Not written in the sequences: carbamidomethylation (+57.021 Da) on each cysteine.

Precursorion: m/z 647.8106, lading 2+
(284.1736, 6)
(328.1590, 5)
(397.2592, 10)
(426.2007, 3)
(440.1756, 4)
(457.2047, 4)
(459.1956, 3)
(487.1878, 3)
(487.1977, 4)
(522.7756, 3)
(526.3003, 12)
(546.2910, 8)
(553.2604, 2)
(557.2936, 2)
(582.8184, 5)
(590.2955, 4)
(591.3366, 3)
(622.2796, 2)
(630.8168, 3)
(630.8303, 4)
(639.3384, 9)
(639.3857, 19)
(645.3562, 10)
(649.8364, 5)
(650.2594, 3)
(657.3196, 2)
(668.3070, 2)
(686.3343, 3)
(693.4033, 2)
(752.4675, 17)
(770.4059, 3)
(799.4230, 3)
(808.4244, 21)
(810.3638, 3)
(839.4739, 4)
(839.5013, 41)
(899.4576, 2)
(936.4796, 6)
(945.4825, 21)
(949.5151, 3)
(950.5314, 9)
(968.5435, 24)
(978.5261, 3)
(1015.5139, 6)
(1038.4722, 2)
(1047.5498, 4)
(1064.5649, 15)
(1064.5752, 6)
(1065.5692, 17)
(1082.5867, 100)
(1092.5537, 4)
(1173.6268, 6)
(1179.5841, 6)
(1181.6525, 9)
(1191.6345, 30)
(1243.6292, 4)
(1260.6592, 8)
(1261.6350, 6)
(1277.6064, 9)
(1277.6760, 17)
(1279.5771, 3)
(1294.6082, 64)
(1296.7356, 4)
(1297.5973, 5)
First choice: DYAHYVLEER - 0.90
PTMs: none
Calculated mass: 1293.5990 Da
Error: +5.9 ppm
Matched intensity: 22%
Bonds covered: 5 of 9
Observed mass: 1293.607 Da
Peaks accounted for: b4 = 487.1977, y4 = 546.2910, y9^2 = 590.2955, y5 = 645.3562, b5 = 650.2594, y6 = 808.4244, y7 = 945.4825, y9 = 1179.5841, p = 1294.6082

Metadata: Origin (species): Chryseobacterium nematophagum. The proteins had been digested by trypsin. Acquired on timsTOF HT.